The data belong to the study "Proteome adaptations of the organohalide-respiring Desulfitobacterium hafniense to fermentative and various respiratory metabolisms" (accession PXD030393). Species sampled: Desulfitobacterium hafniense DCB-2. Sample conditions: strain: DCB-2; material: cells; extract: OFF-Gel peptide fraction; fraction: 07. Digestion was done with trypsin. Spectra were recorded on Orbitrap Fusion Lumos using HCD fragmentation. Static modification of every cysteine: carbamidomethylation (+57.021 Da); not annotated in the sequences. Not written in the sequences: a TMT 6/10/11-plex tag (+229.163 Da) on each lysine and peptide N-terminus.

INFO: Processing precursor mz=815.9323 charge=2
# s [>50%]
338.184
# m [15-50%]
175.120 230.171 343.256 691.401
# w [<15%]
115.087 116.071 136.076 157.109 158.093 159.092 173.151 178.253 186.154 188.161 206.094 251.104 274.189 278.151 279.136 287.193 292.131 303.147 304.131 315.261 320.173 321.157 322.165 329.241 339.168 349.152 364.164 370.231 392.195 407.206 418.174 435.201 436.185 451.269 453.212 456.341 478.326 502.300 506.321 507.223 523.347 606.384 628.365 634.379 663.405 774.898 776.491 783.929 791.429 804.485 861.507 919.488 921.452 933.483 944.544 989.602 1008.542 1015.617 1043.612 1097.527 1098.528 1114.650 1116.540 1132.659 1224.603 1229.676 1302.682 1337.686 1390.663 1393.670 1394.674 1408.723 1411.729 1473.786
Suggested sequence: LYQGIGM(ox)VAN(deam)YR
Match confidence: very high, 99%
Modified residues: oxidation on M7 and deamidation on N10
Calculated mass: 1629.8388 Da
Mass error: +6.9 ppm
Intensity explained: 78%
Organism: Desulfitobacterium hafniense
Order not shown by the fragments: V8-A9
Annotated peaks: y2 at 338.184, whole tag at 230.171, y1 at 175.120, b1 at 343.256, b4 at 691.401, imm Y at 136.076, b2 at 506.321, a1 at 315.261, b6 at 861.507, y2-NH3 at 321.157, a5 at 776.491, b3 at 634.379, b10-CH4SO at 1229.676, b5 at 804.485, b7-CH4SO at 944.544, y1-NH3 at 158.093, a2 at 478.326, a3 at 606.384, y3 at 453.212, y11-CH4SO at 1224.603, precursor-CH4SO^2 at 783.929, y3-NH3 at 436.185, b8-CH4SO at 1043.612, b9-CH4SO at 1114.650, y3-H2O at 435.201, y9-CH4SO at 933.483, YQG internal at 349.152, YQ internal at 292.131, y2-H2O at 320.173, b7 at 1008.542, y4-NH3 at 507.223, y1-H2O at 157.109, a4 at 663.405